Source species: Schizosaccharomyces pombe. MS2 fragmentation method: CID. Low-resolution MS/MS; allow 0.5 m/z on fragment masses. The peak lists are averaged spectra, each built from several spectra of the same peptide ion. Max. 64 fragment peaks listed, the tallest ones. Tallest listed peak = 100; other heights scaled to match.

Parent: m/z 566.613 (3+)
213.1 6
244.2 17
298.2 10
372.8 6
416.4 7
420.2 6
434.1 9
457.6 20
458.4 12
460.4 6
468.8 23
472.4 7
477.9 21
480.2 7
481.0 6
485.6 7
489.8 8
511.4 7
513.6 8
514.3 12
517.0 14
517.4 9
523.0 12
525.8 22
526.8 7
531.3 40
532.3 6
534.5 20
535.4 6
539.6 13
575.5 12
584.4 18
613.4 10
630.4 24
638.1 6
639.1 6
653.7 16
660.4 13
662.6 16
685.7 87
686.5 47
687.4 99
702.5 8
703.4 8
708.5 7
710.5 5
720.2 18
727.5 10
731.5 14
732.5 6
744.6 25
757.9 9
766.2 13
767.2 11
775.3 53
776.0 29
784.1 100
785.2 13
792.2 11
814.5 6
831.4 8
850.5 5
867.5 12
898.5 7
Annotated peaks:
* 531.3 = y4
* 630.4 = y5 +V
* 744.6 = y6 +N
* 372.8 = y6++
* 831.4 = y7 +S
* 416.4 = y7++
* 489.8 = y8++ +F
* 867.5 = b7
* 434.1 = b7++
* 477.9 = b8++ +S
* 584.4 = b10++ +NV
* 662.6 = b11++ +R
* 784.1 = b13++ +DQ
* 514.3 = y4-NH3
* 613.4 = y5-NH3
* 703.4 = b6-NH3
* 468.8 = b8-H2O++
* 525.8 = b9-H2O++
* 575.5 = b10-H2O++
* 720.2 = b12++ or b6
* 775.3 = b13-H2O++ or b13-NH3++
* 532.3 = y4 iso1
Interpretation: QHPELDFSNVRDQI
Reliability: very high, 99%
Molecular formula: C73H112N22O25 | Calculated mass: 1696.8169 Da | Intensity explained: 42% | Bond coverage: 7 of 13 | Species: Schizosaccharomyces pombe